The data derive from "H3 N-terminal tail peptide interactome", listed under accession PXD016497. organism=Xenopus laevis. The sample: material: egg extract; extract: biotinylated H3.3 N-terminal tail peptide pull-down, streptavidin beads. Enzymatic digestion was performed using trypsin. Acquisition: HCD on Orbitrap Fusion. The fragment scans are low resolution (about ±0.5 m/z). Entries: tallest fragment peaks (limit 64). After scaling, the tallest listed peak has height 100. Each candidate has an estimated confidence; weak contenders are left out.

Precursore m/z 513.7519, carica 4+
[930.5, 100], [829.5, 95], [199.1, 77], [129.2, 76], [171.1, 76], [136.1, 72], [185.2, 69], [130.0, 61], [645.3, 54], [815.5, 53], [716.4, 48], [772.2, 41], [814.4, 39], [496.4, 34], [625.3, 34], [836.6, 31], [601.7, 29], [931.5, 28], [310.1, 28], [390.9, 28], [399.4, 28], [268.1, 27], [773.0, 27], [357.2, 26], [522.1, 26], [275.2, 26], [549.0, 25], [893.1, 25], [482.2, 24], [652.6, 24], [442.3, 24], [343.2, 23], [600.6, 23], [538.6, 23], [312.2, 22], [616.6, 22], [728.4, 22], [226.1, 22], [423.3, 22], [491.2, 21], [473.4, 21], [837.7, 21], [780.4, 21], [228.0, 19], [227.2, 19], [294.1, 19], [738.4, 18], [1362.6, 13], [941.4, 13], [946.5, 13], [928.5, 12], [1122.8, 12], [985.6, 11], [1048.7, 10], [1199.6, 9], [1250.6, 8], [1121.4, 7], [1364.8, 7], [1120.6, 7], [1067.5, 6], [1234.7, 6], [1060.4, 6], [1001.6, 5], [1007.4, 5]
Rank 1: PGLLESCERHFGTSDLYK (confident)
PTMs: none
Mass error: +0.1 ppm
Matched intensity: 39%
Backbone bonds with an ion: 11 of 17
Precursor neutral mass: 2050.978 Da
Stretches of unproven order: G2-L3, C7-E8, F11-T13, S14-D15, Y17-K18
Matched peaks: y1-H2O = 129.2, imm(Y) = 136.1, b3 = 268.1, y2 = 310.1, y3 = 423.3, a5 = 482.2, y5 = 625.3, y17 3+ = 652.6, y12 2+ = 728.4, y13 2+ = 772.2, b15 2+ = 815.5, b8 = 829.5, y14 2+ = 836.6, y15 2+ = 893.1, y8 = 930.5, y8 M+1 = 931.5, b9 = 985.6, y9 = 1067.5